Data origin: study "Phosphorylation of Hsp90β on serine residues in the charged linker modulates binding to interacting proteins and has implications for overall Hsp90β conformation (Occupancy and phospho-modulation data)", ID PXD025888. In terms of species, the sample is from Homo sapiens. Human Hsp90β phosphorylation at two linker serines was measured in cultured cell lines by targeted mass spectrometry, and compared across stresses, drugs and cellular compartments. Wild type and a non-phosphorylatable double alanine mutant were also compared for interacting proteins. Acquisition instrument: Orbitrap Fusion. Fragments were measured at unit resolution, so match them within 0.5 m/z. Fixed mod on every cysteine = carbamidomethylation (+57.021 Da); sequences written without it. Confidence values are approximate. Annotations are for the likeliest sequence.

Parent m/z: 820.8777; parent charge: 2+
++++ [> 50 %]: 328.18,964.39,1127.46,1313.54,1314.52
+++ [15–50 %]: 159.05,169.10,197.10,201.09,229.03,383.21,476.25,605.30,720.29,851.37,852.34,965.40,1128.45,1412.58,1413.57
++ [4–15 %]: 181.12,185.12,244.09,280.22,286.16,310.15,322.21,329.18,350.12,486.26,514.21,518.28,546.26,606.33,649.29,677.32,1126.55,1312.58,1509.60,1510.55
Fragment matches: 159.05 imm W, 185.12 y1, 201.09 a2, 229.03 b2, 310.15 b3-H2O, 328.18 b3, 329.18 y3, 476.25 y4, 486.26 a4, 514.21 b4, 605.30 y5, 606.33 y5 isotope, 649.29 a5, 677.32 b5, 720.29 y6, 851.37 y7, 852.34 y7 isotope, 964.39 y8, 965.40 y8 isotope, 1127.46 y9, 1128.45 y9 isotope, 1312.58 b10, 1313.54 y10, 1314.52 y10 isotope, 1412.58 y11, 1413.57 y11 isotope, 1509.60 y12, 1510.55 y12 isotope
ID: MPVWYIMDEFGSR[Label:13C(6)15N(4)]
Conf.: 0.99
PTMs: a heavy SILAC label on R13
Calculated mass: 1639.7402 Da
Bonds covered: 11 of 12
Protein: Tubulin--tyrosine ligase-like protein 12 (TTLL12, Q14166)
Residues: 188-200
Residues whose order the peaks leave open: G11-S12